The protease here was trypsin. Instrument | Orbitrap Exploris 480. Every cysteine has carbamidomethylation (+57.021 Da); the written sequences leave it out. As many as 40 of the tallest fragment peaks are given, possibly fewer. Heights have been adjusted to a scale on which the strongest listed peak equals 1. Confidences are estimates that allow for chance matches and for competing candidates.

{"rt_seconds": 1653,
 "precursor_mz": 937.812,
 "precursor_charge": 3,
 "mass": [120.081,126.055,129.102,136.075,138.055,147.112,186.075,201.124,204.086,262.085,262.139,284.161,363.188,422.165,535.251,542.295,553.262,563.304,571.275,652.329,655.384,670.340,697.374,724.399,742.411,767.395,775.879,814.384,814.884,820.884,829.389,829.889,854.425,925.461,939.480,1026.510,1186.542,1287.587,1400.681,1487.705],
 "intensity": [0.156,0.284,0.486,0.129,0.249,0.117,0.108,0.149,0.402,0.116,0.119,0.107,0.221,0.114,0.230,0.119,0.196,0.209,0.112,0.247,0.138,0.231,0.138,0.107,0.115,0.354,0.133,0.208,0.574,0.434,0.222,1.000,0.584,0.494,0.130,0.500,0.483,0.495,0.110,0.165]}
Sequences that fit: none found